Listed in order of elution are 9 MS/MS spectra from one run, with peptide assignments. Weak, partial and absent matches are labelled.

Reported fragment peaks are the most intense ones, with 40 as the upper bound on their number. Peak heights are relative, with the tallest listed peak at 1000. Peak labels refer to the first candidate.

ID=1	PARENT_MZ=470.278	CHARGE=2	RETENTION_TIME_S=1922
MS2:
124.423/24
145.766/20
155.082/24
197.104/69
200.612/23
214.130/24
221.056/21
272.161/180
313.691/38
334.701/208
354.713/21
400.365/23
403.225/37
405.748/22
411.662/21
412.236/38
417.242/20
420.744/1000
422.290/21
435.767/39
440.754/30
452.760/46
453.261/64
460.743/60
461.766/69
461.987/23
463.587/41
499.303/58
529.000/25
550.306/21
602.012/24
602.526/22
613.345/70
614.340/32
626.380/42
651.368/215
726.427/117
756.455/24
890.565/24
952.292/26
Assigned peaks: 272.161 y3, 499.303 y5, 613.345 y6, 726.427 y7, 214.130 b2, 334.701 b6++, 197.104 b2-NH3, 651.368 b6-NH3, 403.225 b8-NH3++, 461.766 prec-NH3++
Rank 1: GRLNARPGV
Confidence: very likely, 90%
Taxon: Homo sapiens | Measured neutral mass: 938.541 Da | Stretches of unproven order: G1-R2, A5-R6, P7-V9

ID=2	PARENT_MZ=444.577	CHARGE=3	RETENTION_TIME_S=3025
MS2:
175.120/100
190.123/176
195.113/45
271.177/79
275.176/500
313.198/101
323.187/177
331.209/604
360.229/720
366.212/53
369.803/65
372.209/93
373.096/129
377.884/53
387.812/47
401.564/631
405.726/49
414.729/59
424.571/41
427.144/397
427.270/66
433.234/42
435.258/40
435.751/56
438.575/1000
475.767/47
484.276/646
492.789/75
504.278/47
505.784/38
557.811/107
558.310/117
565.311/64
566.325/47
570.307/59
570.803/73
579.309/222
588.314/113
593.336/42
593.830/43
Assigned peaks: 175.120 y1, 504.278 y4, 366.212 y6++, 492.789 y8++, 566.325 y9++, 377.884 y9+++, 401.564 y10+++, 414.729 b7++, 579.309 b10++, 435.258 y7-H2O++, 435.751 y7-NH3++, 484.276 y8-NH3++, 557.811 y9-NH3++, 593.336 y10-NH3++, 405.726 b7-H2O++, 505.784 b9-H2O++, 570.307 b10-H2O++, 570.803 b10-NH3++, 438.575 prec-H2O+++, 558.310 y9-NH3++ isotope
Rank 1: EAFPRARLSER
Confidence: near certain, 99%
Taxon: Homo sapiens | Measured neutral mass: 1330.709 Da | Stretches of unproven order: P4-R5, A6-R7, L8-E10

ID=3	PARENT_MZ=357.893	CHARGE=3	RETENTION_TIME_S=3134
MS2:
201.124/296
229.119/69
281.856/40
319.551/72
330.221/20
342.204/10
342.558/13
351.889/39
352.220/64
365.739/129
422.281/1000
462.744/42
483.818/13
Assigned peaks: 330.221 y5++, 365.739 y6++, 422.281 y7++, 281.856 y7+++, 319.551 y8+++, 229.119 b2, 342.204 b3, 201.124 a2, 351.889 prec-H2O+++, 352.220 prec-NH3+++
Rank 1: DLLASLKRR
Confidence: very likely, 90%
Taxon: Homo sapiens | Measured neutral mass: 1070.657 Da | Stretches of unproven order: S5-R9

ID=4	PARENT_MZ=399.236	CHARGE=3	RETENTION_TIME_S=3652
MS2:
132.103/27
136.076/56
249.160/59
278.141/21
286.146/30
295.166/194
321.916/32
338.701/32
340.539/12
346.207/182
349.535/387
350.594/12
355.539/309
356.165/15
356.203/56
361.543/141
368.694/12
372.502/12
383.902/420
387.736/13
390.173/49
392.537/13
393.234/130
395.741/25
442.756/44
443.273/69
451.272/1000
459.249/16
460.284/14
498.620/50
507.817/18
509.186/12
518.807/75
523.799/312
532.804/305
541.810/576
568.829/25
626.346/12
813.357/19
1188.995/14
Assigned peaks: nothing assigned
Rank 1: none found
Measured neutral mass: 1194.686 Da

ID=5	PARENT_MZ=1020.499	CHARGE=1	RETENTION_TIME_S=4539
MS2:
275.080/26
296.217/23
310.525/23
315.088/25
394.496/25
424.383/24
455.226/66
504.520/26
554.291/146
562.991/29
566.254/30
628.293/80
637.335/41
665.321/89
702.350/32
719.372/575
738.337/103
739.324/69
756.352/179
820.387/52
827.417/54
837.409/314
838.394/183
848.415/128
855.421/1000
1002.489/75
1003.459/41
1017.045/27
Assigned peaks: 719.372 y6, 848.415 y7, 628.293 b6, 756.352 b7, 855.421 b8, 702.350 y6-NH3, 738.337 b7-H2O, 739.324 b7-NH3, 837.409 b8-H2O, 838.394 b8-NH3, 1002.489 prec-H2O, 455.226 int. PTQQ, 554.291 int. PTQQV
Rank 1: TAEPTQQVF
Confidence: near certain, 99%
Taxon: Homo sapiens | Measured neutral mass: 1019.492 Da | Stretches of unproven order: T1-A2, P4-Q6

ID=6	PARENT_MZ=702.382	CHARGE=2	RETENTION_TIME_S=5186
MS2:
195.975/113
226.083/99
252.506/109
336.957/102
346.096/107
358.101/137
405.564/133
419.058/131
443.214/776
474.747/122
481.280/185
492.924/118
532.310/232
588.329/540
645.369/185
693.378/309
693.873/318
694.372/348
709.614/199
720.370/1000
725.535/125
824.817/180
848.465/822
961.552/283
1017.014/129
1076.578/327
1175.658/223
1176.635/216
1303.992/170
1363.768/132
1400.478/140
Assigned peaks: nothing assigned
Rank 1: unidentified
Measured neutral mass: 1402.749 Da

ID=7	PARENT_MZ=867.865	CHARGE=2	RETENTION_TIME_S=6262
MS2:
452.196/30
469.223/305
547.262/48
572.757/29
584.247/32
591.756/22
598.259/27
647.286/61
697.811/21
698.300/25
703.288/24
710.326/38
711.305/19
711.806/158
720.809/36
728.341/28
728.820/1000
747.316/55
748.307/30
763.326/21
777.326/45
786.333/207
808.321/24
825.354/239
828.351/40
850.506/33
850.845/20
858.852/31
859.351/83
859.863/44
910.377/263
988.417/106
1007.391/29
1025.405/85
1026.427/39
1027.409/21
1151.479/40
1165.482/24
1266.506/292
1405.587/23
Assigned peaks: 469.223 y3, 584.247 y4, 747.316 y5, 910.377 y6, 1025.405 y7, 728.820 y10++, 786.333 y11++, 710.326 b5, 825.354 b6, 988.417 b7, 1151.479 b8, 1266.506 b9, 711.806 b10++, 777.326 b11++, 452.196 y3-NH3, 1007.391 y7-H2O, 808.321 b6-NH3, 1405.587 b10-NH3, 703.288 b10-NH3++, 858.852 prec-H2O++, 859.351 prec-NH3++, 547.262 int. DFQR, 598.259 int. RDYY
Rank 1: YDFQRDYYDRMY
Confidence: near certain, 99%
Taxon: Homo sapiens | Measured neutral mass: 1733.715 Da | Stretches of unproven order: F3-R5

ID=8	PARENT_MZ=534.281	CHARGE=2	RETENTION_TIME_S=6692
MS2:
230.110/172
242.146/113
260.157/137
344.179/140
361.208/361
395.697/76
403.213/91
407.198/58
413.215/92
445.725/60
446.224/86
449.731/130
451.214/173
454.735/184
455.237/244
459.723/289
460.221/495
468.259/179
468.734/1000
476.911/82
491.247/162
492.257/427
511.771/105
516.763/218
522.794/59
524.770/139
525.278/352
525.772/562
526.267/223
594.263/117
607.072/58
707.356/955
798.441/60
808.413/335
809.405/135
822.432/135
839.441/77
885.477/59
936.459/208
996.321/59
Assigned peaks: 260.157 y2, 361.208 y3, 594.263 b5, 707.356 b6, 808.413 b7, 936.459 b8, 468.734 b8++, 344.179 y3-NH3, 822.432 y7-NH3, 395.697 b7-H2O++, 459.723 b8-H2O++, 460.221 b8-NH3++, 525.278 prec-H2O++, 525.772 prec-NH3++
Rank 1: MPHDLITQL
Confidence: likely, 70%
Measured neutral mass: 1066.547 Da

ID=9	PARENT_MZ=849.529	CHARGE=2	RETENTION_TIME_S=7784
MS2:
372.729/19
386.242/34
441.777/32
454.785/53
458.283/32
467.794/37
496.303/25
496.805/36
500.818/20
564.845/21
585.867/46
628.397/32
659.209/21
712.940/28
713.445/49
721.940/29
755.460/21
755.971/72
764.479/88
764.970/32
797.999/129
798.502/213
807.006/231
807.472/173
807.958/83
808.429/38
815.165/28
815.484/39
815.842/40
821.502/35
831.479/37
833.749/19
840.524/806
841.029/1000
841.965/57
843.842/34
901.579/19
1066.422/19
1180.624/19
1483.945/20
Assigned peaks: nothing assigned
Rank 1: no peptide assigned
Measured neutral mass: 1697.043 Da

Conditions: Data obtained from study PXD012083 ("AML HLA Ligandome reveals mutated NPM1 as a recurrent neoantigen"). The biological source of the sample is Homo sapiens. Cell lysis, HLA class I capture with W6/32 or HLA-DR capture with L243 on Protein A Sepharose, acetic acid elution, MWCO filtration, C18 StageTip desalting; nanoLC-MS/MS on in-house C18 columns, Orbitrap Elite (patients) or Fusion Lumos (cell lines). Conditions of this sample: material: peripheral blood mononuclear cells; clinical group: acute myeloid leukemia; extract: HLA-bound peptides (immunoprecipitation). Digestion enzyme: none used. Dissociation method: CID.